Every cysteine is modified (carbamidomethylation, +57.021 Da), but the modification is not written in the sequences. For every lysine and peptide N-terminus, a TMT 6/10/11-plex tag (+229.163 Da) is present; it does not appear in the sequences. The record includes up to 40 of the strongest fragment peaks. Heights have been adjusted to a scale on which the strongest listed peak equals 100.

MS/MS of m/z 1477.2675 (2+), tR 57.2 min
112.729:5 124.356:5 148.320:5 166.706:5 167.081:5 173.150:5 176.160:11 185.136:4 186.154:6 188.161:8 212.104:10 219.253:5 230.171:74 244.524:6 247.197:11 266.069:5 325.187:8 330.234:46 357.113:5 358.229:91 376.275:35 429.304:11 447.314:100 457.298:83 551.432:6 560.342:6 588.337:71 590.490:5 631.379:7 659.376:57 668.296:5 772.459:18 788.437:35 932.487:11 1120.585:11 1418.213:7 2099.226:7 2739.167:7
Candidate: QVMALCTYPNLLNSPSFPEDAK (0.90)
Modified residues: only the fixed ones
Monoisotopic mass: 2952.5131 Da
Cleavages seen: 9 of 21
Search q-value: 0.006
Species: Mus musculus
Neutral mass: 2952.520 Da
Stretches of unproven order: T7-F17, P18-D20
What each peak is:
112.729 5 ?
124.356 5 ?
148.320 5 ?
166.706 5 ?
167.081 5 ?
173.150 5 ?
176.160 11 ?
185.136 4 ?
186.154 6 ?
188.161 8 ?
212.104 10 int. PN
219.253 5 ?
230.171 74 intact tag
244.524 6 ?
247.197 11 ?
266.069 5 ?
325.187 8 int. PNL
330.234 46 a(1)
357.113 5 ?
358.229 91 b(1)
376.275 35 y(1)
429.304 11 a(2)
447.314 100 y(2)
457.298 83 b(2)
551.432 6 ?
560.342 6 a(3)
588.337 71 b(3)
590.490 5 ?
631.379 7 a(4)
659.376 57 b(4)
668.296 5 ?
772.459 18 b(5)
788.437 35 y(5)
932.487 11 b(6)
1120.585 11 ?
1418.213 7 ?
2099.226 7 ?
2739.167 7 ?

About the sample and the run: The sample was prepared from Mus musculus. The proteins had been digested by trypsin. Fragmentation was carried out by HCD, with Q Exactive as the instrument.